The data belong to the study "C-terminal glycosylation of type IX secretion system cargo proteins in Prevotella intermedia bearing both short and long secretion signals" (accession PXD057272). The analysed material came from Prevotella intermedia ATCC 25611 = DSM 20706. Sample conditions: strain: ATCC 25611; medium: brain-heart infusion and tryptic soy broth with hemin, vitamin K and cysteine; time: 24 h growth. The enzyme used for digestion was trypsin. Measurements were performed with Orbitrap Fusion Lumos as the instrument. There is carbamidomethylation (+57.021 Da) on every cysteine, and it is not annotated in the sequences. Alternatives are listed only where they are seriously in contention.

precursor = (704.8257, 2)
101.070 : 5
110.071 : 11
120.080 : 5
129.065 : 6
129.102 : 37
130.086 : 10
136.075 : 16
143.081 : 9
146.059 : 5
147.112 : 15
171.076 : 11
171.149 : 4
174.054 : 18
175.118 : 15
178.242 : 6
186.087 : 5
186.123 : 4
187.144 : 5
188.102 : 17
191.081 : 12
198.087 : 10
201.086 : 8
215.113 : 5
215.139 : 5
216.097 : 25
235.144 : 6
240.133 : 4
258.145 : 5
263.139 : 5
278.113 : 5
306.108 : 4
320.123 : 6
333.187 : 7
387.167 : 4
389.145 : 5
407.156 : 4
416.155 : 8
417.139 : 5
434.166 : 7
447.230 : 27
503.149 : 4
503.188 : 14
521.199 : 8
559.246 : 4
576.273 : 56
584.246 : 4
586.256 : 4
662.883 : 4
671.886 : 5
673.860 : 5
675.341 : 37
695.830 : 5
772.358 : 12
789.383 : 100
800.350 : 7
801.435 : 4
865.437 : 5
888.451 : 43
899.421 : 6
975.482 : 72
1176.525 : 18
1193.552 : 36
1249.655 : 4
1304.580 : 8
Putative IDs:
  NTW[Dioxidation]SVNVENGTR 90%
Modified residues: dioxidation on W3
Backbone bonds with an ion: 9 of 11
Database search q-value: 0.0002
Observed mass: 1407.637 Da
Order taken from the database: N1-T2, G10-T11
Peak assignments:
- 175.118: y1
- 188.102: a2
- 198.087: b2-H2O
- 216.097: b2
- 278.113: internal-W[Dioxidation]S-CO
- 306.108: internal-W[Dioxidation]S
- 320.123: internal-TW[Dioxidation]
- 333.187: y3
- 389.145: internal-TW[Dioxidation]S-H2O
- 407.156: internal-TW[Dioxidation]S
- 416.155: b3-H2O
- 417.139: b3-NH3
- 434.166: b3
- 447.230: y4
- 503.188: b4-H2O
- 521.199: b4
- 559.246: y5-NH3
- 576.273: y5
- 675.341: y6
- 772.358: y7-NH3
- 789.383: y7
- 888.451: y8
- 975.482: y9
- 1176.525: y10-NH3
- 1193.552: y10